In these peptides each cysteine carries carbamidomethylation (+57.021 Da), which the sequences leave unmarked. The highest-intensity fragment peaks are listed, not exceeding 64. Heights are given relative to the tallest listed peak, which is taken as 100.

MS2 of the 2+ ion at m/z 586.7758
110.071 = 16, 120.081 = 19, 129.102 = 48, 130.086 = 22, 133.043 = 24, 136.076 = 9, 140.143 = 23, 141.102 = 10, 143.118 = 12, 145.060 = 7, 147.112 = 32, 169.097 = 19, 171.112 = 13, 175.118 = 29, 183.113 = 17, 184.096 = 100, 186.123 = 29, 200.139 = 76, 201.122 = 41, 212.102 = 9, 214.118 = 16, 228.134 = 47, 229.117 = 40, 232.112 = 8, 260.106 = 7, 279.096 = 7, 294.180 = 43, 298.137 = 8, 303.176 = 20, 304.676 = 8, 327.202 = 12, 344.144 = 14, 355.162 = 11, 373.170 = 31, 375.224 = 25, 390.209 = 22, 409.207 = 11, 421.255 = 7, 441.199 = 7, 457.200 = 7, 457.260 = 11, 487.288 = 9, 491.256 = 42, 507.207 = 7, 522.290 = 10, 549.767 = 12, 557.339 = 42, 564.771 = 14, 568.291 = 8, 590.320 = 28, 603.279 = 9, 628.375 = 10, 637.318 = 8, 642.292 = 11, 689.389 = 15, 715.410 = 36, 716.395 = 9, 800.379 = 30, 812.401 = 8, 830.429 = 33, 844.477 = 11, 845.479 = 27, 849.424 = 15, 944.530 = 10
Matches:
  SGK[Succinyl]YDLDFK, probability 0.99
Precursor error: -2.3 ppm
Share of listed intensity explained: 22%
Cleavages seen: 7 of 8
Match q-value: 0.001
Source protein: Alpha-enolase (Eno1, P17182)
Species: Mus musculus
Measured neutral mass: 1171.537 Da
Fragment matches:
147.112	y1 +K
294.180	y2 +F
409.207	y3 +D
522.290	y4 +L
637.318	y5 +D
800.379	y6 +Y
145.060	b2 +SG
373.170	b3 +K[Succinyl]
129.102	y1-H2O
130.086	y1-NH3
355.162	b3-H2O
260.106	b4-NH3(2+)
120.081	Imm-F
136.076	Imm-Y

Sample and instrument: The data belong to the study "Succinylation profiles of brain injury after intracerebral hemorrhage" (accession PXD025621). Derived from Mus musculus. Experimental condition: strain: C57BL/6; material: brain tissue; treatment: sham (saline injection); time: 3 days after surgery; extract: succinyllysine-enriched peptides. Enzyme used for proteolysis: trypsin. Fragmentation by HCD; spectra measured on Q Exactive HF.